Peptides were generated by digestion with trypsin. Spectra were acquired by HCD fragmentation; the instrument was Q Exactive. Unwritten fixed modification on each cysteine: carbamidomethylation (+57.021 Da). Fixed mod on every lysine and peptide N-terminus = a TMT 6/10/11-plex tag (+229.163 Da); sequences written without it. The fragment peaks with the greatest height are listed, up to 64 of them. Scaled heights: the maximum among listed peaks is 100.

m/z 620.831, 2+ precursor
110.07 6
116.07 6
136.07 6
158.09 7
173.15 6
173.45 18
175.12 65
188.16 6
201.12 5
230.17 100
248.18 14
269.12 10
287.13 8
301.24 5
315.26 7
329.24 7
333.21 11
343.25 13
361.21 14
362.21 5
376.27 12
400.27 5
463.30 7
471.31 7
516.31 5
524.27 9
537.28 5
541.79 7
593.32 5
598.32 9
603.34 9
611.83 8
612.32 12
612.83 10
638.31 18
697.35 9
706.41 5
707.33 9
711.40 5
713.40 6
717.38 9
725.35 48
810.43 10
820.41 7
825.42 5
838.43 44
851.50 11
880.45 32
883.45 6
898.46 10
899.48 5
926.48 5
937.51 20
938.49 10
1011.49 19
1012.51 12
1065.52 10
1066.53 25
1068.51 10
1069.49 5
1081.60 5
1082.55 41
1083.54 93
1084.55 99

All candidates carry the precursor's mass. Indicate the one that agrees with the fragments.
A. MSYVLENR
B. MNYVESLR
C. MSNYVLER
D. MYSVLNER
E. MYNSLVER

The answer is E. Matched b and y ions stand at 4 for A, 6 for B, 7 for C, 7 for D and 12 for E.

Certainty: firm, 99%
Fragment assignments:
136.07: Y immonium
158.09: y1-NH3
175.12: y1
230.17: tag ion
287.13: y2-NH3
333.21: a1
361.21: b1
516.31: y4
524.27: b2
603.34: y5
611.83: prec-H2O^2
612.32: prec-NH3^2
638.31: b3
697.35: a4
707.33: b4-H2O
717.38: y6
725.35: b4
810.43: a5
820.41: b5-H2O
838.43: b5
880.45: y7
937.51: b6
1066.53: b7